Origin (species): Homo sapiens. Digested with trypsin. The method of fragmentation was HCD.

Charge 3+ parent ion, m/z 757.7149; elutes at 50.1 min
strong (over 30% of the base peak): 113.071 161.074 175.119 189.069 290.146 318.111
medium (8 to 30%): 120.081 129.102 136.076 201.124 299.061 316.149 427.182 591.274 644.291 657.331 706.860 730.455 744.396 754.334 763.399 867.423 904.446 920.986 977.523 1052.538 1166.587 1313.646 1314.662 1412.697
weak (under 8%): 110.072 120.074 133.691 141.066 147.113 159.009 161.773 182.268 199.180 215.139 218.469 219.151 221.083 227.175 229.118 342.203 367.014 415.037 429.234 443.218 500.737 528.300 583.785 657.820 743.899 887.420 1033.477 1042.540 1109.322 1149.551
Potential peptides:
#1 GMELSDLIVFNGKLYSVDDR: firm
Formula: C100H159N25O33S
Monoisotopic mass: 2270.1253 Da
Error: -1.1 ppm
Explained intensity: 64%
Cleavages seen: 13 of 19
Measured neutral mass: 2270.123 Da
Order not shown by the fragments: G1-M2, S5-L7, G12-K13, S16-D18
Peak labels: 175.119 is y1, 290.146 is y2, 591.274 is y5, 754.334 is y6, 867.423 is y7, 1052.538 is y9, 1166.587 is y10, 583.785 is y10^2+, 1313.646 is y11, 657.331 is y11^2+, 1412.697 is y12, 706.860 is y12^2+, 763.399 is y13^2+, 920.986 is y16^2+, 977.523 is y17^2+, 189.069 is b2, 318.111 is b3, 1149.551 is y10-NH3, 161.074 is a2, 199.180 is int(LI-CO), 201.124 is int(LS), 227.175 is int(LI), 229.118 is int(DL), 316.149 is int(LSD), 342.203 is int(DLI), 429.234 is int(LSDL), 120.081 is imm F, 136.076 is imm Y